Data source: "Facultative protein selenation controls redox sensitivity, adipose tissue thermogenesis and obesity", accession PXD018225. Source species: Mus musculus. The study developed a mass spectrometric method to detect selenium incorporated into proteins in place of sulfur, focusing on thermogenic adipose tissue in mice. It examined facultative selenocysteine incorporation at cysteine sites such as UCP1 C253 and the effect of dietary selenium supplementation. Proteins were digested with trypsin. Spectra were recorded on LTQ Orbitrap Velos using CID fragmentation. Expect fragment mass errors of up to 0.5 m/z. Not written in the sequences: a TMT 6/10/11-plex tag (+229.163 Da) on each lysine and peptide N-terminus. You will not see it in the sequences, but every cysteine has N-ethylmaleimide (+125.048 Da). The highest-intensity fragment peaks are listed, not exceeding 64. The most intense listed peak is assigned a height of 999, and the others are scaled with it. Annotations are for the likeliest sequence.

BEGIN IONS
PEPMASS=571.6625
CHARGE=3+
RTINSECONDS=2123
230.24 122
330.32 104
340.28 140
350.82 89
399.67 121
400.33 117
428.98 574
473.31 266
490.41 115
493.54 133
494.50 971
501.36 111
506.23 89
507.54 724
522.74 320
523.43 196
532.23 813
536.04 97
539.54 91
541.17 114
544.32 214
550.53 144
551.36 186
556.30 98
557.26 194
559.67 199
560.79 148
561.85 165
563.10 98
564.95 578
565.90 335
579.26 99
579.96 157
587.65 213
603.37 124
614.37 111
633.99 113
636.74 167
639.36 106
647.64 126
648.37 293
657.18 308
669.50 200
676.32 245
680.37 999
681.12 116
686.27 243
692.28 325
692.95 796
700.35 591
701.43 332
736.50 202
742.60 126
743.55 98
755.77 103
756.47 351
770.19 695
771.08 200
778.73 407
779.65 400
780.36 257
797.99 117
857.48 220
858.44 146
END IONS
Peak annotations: 506.23 (y4) | 603.37 (y5 +P) | 700.35 (y6 +P) | 350.82 (y6++) | 428.98 (y7++ +R) | 550.53 (y9++ +QD) | 657.18 (y11++ +TL) | 400.33 (b2 +IG) | 501.36 (b3 +T) | 614.37 (b4 +L) | 742.60 (b5 +Q) | 857.48 (b6 +D) | 507.54 (b7++ +R) | 770.19 (b12++) | 473.31 (a3) | 701.43 (y6 isotope) | 858.44 (b6 isotope)
Call: IGTLQDRPPSPFR
Certainty: 0.99
Molecular formula: C74[13C]4H126N21[15N]O21 | Share of listed intensity explained: 29% | Bond coverage: 9 of 12 | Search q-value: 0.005 | Protein: Pleckstrin homology-like domain family B member 1 (Phldb1, Q6PDH0) | Position in protein: 396-408 | Species: Mus musculus | Neutral mass: 1711.966 Da | Order not fixed by the main ion series: I1-G2, S10-F12